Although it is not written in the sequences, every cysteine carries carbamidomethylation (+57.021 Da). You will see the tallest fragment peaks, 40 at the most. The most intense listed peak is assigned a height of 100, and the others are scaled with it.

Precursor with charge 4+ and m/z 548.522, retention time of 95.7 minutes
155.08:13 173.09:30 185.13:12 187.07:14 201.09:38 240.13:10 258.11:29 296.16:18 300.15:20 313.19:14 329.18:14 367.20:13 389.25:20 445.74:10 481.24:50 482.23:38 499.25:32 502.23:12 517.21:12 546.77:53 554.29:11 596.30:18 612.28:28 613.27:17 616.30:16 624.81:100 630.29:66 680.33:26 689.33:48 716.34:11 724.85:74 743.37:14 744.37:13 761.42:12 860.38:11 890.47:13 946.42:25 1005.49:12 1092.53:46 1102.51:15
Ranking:
1. QALADMIAEGVSDETRDNKK [99%]
Mods: none
Calculated monoisotopic mass: 2190.0587 Da
Bond coverage: 12 of 19
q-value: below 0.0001
Protein's organism: Ruegeria pomeroyi
Observed mass: 2190.059 Da
Stretches of unproven order: Q1-L3, A4-D5, T15-D17, N18-K20
Annotation:
155.08 13 n/a
173.09 30 int. AE-CO
185.13 12 int. AL
187.07 14 int. AD
201.09 38 int. AE
240.13 10 n/a
258.11 29 int. AEG
296.16 18 b3-NH3
300.15 20 int. LAD
313.19 14 b3
329.18 14 n/a
367.20 13 b4-NH3
389.25 20 y3
445.74 10 y7++
481.24 50 b5-H2O
482.23 38 b5-NH3
499.25 32 b5
502.23 12 n/a
517.21 12 n/a
546.77 53 y9++
554.29 11 n/a
596.30 18 y10++
612.28 28 b6-H2O
613.27 17 n/a
616.30 16 y11-NH3++
624.81 100 y11++
630.29 66 b6
680.33 26 y12-H2O++
689.33 48 y12++
716.34 11 y13-NH3++
724.85 74 y13++
743.37 14 b7
744.37 13 n/a
761.42 12 y6
860.38 11 n/a
890.47 13 y7
946.42 25 n/a
1005.49 12 y8
1092.53 46 y9
1102.51 15 n/a

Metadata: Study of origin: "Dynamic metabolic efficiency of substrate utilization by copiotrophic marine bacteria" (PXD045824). The study's record names Alteromonas macleodii and Ruegeria pomeroyi DSS-3. Experimental condition: strain: DSS-3; material: cells; medium: glucose + acetate. Peptides were produced with trypsin as the protease. Note that the instrument was Orbitrap Fusion.